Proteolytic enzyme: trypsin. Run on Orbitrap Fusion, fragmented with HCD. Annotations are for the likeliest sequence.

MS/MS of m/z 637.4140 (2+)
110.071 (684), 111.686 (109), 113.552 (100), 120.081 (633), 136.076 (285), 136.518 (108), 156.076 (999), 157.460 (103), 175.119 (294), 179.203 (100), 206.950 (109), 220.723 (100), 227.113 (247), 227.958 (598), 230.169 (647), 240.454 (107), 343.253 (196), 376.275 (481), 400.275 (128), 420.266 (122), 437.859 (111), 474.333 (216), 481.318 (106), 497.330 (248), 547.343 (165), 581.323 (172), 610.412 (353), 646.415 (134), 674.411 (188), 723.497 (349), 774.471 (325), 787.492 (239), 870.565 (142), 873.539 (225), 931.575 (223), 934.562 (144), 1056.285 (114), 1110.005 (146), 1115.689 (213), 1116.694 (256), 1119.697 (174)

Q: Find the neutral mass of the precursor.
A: 1272.813 Da, the result of (m/z minus 1.00728) times 2.

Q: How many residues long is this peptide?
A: Peptide length = 10 residues.

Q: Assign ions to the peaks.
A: 230.169 [intact tag]; 120.081 [imm(F)]; 774.471 [b6]; 175.119 [y1]; 873.539 [b7]; 931.575 [y9]; 343.253 [b1]; 547.343 [b3]; 646.415 [b4]; 400.275 [b2]

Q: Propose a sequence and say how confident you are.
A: [TMT6plex]-LGFVAGVILR
Confidence in the match: 0.99